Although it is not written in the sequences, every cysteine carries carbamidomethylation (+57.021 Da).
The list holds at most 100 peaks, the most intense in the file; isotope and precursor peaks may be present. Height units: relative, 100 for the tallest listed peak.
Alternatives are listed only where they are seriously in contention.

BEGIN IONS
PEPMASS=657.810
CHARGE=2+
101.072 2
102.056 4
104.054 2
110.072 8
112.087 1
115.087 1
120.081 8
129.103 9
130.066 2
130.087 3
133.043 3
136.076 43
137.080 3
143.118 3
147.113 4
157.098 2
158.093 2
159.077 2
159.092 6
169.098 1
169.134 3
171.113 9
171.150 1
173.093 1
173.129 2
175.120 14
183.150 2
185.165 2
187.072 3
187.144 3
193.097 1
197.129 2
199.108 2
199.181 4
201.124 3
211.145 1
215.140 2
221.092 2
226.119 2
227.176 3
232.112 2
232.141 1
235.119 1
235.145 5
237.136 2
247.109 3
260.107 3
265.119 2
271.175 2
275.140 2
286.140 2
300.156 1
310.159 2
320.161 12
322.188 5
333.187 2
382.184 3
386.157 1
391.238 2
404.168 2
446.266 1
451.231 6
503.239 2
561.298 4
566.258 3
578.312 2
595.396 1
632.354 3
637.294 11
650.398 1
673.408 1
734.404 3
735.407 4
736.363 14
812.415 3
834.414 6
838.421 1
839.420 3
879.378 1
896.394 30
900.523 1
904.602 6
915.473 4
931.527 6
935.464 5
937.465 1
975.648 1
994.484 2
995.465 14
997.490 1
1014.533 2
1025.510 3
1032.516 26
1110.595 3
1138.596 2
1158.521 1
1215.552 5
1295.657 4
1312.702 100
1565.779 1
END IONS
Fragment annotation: y1 (175.120); y2 (322.188); y3 (451.231); y4 (566.258); y5 (637.294); y6 (736.363); y7 (896.394); y8 (995.465); y9 (1158.521); y10 (1215.552); b2 (157.098); b3 (320.161); y1-NH3 (158.093); a2 (129.103); internal-VAD (286.140); Imm-E (102.056); Imm-R-NH3 (112.087); Imm-F (120.081); Imm-C(cam) (133.043); Imm-Y (136.076); Imm-Y M+1 (137.080)
Likeliest peptide: VGYVCVADEFR - 99%
PTMs: only the fixed ones | Chemical formula: C58H87N15O18S | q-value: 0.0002 | Source protein: DUF155 domain-containing protein (Tb11.02.1180, Q386E2) | Protein positions: 229-239 | Neutral mass: 1313.605 Da

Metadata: Sampled organism(s): Trypanosoma brucei. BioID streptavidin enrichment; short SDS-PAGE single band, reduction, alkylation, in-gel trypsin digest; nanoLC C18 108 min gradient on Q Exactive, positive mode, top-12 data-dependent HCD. Experimental condition: material: cells; time: bloodstream form. Protease: trypsin. The mass spectrometer used for acquisition was Q Exactive. Fragments with a clear isotope pattern were recalculated as singly charged ions.